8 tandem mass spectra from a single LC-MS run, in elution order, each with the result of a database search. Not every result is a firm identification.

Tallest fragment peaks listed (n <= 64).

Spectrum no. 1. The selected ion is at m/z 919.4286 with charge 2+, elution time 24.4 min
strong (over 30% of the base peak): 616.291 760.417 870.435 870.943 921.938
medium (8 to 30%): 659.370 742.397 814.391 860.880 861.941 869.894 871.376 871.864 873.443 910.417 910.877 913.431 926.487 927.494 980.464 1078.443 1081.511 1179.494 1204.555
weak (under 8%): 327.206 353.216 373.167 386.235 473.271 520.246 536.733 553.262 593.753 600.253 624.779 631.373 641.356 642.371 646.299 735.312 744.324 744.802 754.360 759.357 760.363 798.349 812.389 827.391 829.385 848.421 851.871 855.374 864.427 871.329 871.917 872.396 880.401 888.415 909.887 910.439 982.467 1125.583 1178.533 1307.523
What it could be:
* KGSLSSVTPS(+79.97)PTPENEK, 90%
Modifications: phosphorylation on S10
Calculated mass: 1836.8506 Da
Precursor mass error: -4.3 ppm
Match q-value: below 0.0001
Peak labels: y5 at 616.291; y7 at 814.391; y9 at 1078.443; y10 at 1179.494; y16 2+ at 855.374; b4 at 386.235; b5 at 473.271; b7 at 659.370; b8 at 760.417; y3-NH3 at 373.167; y9-H3PO4 at 980.464; y10-H3PO4 at 1081.511; b7-H2O at 641.356; b10-H3PO4 at 926.487; b12-H2O at 1204.555; a7 at 631.373; p-H3PO4 2+ at 870.435; p-H2O 2+ at 910.417; p-H3PO4 2+ 13C at 870.943

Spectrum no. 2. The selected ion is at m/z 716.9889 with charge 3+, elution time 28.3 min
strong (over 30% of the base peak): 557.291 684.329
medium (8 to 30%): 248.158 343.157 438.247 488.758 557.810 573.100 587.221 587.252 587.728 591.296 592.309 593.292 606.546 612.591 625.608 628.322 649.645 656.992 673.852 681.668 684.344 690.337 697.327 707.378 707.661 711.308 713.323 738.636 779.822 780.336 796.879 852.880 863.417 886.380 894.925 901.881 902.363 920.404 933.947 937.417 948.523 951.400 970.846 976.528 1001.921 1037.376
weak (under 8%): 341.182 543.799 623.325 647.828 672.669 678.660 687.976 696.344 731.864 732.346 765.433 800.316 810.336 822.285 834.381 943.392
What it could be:
* SPPRPSPGSLHYS(+79.97)DEDVTK, 85%
Modifications: phosphorylation on S13
Calculated mass: 2147.9525 Da
Precursor mass error: -3.5 ppm
Peak labels: y2 at 248.158; y5 at 591.296; y9 2+ at 587.221; y18 3+ at 687.976; b4 at 438.247; b9 at 863.417; b10 at 976.528; b10 2+ at 488.758; b11 2+ at 557.291; b14 2+ at 779.822; b16 2+ at 901.881; b17 2+ at 951.400; b18 2+ at 1001.921; y17-H3PO4 2+ at 933.947; b13-H2O 2+ at 713.323; b16-H3PO4 2+ at 852.880; a10 at 948.523; p-H3PO4 3+ at 684.329; p-NH3 3+ at 711.308; y9 2+ 13C at 587.728

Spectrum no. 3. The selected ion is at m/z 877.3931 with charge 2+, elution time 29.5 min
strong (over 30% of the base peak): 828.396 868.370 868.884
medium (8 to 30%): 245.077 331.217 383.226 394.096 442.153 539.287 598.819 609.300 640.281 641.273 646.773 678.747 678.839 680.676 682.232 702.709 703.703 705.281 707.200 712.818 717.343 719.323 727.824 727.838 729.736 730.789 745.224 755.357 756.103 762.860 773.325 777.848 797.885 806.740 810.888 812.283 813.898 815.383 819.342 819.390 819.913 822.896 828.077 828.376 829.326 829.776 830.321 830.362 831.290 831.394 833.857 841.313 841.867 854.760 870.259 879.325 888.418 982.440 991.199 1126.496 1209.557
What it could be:
* EDNTVVDIGSS(+79.97)PERR, 75%
* EDNTVVDIGS(+79.97)SPERR, 15%
Peak labels (best match): y2 at 331.217; y7 at 868.370; y13 2+ at 755.357; b2 at 245.077; b7 at 773.325; y11-H3PO4 2+ at 598.819; b4-H2O at 442.153; b6-NH3 at 641.273; p-H3PO4 2+ at 828.396; p-NH3 2+ at 868.884

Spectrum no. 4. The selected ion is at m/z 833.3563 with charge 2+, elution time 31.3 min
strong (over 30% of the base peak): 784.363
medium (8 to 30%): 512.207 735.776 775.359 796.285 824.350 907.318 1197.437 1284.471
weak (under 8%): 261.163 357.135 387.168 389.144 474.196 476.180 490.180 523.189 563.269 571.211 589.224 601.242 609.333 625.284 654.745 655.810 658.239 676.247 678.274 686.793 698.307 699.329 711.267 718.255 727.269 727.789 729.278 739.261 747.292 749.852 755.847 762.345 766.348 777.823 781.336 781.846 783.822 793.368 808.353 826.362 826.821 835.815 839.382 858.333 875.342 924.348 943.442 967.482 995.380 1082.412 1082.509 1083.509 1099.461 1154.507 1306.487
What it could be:
* S(+79.97)TSDLDKDDASYLR, 98%
Modifications: phosphorylation on S1
Calculated mass: 1664.6931 Da
Precursor mass error: +3.0 ppm
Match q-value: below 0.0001
Peak labels: y5 at 609.333; y7 at 839.382; y8 at 967.482; y9 at 1082.509; y11 2+ at 655.810; y12 2+ at 699.329; y13 2+ at 749.852; b6-H3PO4 at 601.242; b11-H2O at 1197.437; p-H3PO4 2+ at 784.363; p-H2O 2+ at 824.350; y9 13C at 1083.509

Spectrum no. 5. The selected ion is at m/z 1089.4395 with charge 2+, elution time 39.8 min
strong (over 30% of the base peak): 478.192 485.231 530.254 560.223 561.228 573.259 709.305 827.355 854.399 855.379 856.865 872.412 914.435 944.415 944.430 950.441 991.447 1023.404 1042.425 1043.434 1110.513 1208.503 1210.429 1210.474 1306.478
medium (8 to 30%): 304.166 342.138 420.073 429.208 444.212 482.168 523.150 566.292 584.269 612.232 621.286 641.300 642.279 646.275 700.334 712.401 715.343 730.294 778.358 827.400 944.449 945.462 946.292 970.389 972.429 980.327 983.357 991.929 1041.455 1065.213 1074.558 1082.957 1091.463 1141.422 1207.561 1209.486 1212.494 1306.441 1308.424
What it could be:
* NVSAGTQDVPS(+79.97)PPS(+79.97)DYVER, 90%
Modifications: phosphorylation on S11 and phosphorylation on S14
Calculated mass: 2176.8715 Da
Precursor mass error: -3.2 ppm
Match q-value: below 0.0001
Peak labels: y2 at 304.166; y4 at 566.292; y8 at 1042.425; y10 at 1306.478; b5 at 429.208; b6 at 530.254; b9 at 872.412; y8-H3PO4 at 944.449; y10-H3PO4 at 1208.503; y18-H2O 2+ at 1023.404; b7-NH3 at 641.300; b9-H2O at 854.399; b9-NH3 at 855.379; int(TQDV) at 444.212

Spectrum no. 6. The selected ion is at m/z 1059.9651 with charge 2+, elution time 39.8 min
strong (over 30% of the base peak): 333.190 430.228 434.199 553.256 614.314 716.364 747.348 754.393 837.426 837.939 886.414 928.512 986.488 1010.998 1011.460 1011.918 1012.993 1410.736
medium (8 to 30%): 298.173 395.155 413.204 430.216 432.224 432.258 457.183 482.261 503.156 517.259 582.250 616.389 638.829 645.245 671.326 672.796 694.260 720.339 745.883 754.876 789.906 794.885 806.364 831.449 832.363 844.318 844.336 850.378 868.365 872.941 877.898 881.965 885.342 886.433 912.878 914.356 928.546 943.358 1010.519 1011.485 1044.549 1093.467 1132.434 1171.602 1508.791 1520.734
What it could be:
* EMSPS(+79.97)PPAAQDPGGTALVSAR, 85%
* EMS(+79.97)PSPPAAQDPGGTALVSAR, 5%
Modifications: phosphorylation on S5
Calculated mass: 2117.9453 Da
Precursor mass error: -14.0 ppm
Peak labels (best match): y3 at 333.190; y4 at 432.258; y6 at 616.389; y10 at 928.512; y12 at 1171.602; y15 at 1410.736; y16 2+ at 754.393; y18 2+ at 886.414; y16-NH3 2+ at 745.883; y18-H3PO4 2+ at 837.426; y18-NH3 2+ at 877.898; b9-H3PO4 at 850.378; b11-H3PO4 at 1093.467; p-H3PO4 2+ at 1010.998

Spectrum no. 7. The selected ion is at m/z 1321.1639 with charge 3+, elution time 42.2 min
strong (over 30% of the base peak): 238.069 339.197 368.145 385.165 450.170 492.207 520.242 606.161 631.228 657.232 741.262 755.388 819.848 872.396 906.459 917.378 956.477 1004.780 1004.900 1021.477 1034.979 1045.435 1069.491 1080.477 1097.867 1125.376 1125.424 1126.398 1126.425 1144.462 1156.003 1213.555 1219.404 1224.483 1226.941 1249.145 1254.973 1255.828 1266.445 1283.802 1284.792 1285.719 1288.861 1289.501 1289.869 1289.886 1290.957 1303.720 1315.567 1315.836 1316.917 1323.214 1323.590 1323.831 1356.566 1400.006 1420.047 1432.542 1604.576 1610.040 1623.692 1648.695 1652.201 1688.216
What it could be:
* EYQANDSDSDGPILY(+79.97)TDDEDEDEDEDGSGESALASK, 30%
* EY(+79.97)QANDSDSDGPILYTDDEDEDEDEDGSGESALASK, 15%
* EYQANDS(+79.97)DSDGPILYTDDEDEDEDEDGSGESALASK, 10%
* EYQANDSDS(+79.97)DGPILYTDDEDEDEDEDGSGESALASK, 5%
Peak labels (best match): y10 at 906.459; y11 at 1021.477; y16 2+ at 819.848; b4 at 492.207; b10 at 1125.376

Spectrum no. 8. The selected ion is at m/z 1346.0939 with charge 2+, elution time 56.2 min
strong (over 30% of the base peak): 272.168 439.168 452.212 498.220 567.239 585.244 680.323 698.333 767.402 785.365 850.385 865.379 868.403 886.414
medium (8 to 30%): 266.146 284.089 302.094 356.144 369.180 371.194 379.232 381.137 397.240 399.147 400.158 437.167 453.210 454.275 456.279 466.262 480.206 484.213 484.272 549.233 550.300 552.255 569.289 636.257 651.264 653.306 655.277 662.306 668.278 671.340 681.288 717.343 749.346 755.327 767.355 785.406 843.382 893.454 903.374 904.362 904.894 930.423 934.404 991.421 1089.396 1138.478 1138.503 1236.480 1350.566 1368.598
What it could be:
* EGDPVSLSTPLETEFGS(+79.97)PSELS(+79.97)PR, 90%
Modifications: phosphorylation on S17 and phosphorylation on S22
Calculated mass: 2690.1402 Da
Precursor mass error: +12.3 ppm
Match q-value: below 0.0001
Peak labels: y2 at 272.168; y3 at 439.168; y4 at 552.255; y5 at 681.288; y7 at 865.379; y9 at 1089.396; y10 at 1236.480; y15 2+ at 903.374; b3 at 302.094; b4 at 399.147; b5 at 498.220; b6 at 585.244; b7 at 698.333; b8 at 785.365; b9 at 886.414; y4-H3PO4 at 454.275; y7-H3PO4 at 767.402; y8-H3PO4 at 934.404; y9-H3PO4 at 991.421; y10-H3PO4 at 1138.503; y12-H3PO4 at 1368.598; y16-H3PO4 2+ at 904.894; b3-H2O at 284.089; b4-H2O at 381.137; b5-H2O at 480.206; b6-H2O at 567.239; b7-H2O at 680.323; b8-H2O at 767.355; b9-H2O at 868.403; int(PVSLS) at 484.272; int(PLETEF) at 717.343

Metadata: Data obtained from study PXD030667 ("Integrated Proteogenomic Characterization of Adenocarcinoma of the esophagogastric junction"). The sample originates from Homo sapiens. Proteins were digested with trypsin. Instrument = autoflex.